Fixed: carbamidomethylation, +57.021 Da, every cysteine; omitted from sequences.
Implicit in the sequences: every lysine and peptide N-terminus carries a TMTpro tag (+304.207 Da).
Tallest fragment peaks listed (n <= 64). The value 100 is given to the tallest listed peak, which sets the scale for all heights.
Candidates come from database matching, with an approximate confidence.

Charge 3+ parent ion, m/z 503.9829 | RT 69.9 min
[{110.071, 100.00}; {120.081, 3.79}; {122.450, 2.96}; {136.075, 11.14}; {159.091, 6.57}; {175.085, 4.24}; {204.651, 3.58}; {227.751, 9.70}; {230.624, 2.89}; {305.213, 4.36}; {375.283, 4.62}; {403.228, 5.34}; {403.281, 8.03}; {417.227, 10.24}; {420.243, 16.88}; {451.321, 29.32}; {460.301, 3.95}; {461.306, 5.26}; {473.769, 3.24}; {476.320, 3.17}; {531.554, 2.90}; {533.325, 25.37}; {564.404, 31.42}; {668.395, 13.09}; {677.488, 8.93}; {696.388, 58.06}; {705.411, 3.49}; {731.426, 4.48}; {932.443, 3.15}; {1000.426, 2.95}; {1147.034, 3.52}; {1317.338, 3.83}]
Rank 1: DLYHLLK
Match confidence: low, 45%
Also possible: DLYHLIK (low, 45%); DIYHLLK (very low, 5%)
Precursor neutral mass: 1508.927 Da
Assignments (first sequence): 110.071 (imm. H); 136.075 (imm. Y); 305.213 (whole tag); 417.227 (b4++); 420.243 (b1); 451.321 (y1); 473.769 (b5++); 533.325 (b2); 564.404 (y2); 668.395 (a3); 677.488 (y3); 696.388 (b3)

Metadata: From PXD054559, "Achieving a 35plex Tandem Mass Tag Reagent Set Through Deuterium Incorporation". The analysed material came from Homo sapiens. The sample: material: cells. The sample was digested using trypsin. Ion dissociation was performed by HCD.